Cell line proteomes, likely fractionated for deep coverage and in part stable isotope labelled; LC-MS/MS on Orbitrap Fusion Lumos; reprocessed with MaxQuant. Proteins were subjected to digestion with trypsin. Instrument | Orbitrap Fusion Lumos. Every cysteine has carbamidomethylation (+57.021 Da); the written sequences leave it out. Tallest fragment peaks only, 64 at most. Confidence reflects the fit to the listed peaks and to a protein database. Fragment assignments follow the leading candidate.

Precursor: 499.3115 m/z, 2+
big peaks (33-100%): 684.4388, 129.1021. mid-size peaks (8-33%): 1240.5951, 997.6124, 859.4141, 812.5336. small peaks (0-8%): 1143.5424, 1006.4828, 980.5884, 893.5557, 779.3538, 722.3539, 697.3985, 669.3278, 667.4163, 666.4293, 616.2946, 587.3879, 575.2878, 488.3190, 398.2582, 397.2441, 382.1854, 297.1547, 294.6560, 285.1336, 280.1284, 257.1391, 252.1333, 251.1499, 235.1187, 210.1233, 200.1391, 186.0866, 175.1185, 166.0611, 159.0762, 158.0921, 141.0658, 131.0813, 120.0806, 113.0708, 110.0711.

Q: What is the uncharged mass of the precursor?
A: M = (m/z − 1.00728) × 2 = 996.608 Da.

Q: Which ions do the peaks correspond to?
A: 175.12 is y1, 488.32 is y4, 587.39 is y5, 684.44 is y6, 812.53 is y7, 186.09 is b2, 666.43 is y6-H2O, 667.42 is y6-NH3, 398.26 is y7-NH3++, 297.15 is b3-NH3, 158.09 is a2, 997.61 is precursor, 200.14 is int. AK, 397.24 is int. PVSI

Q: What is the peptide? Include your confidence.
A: NAKPVSILR (prob. 0.99)

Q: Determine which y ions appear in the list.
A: y1, y4, y5, y6 and y7.

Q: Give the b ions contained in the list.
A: b2.

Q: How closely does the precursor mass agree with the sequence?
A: The mass error is +0.4 ppm, as the calculated m/z is 499.3113.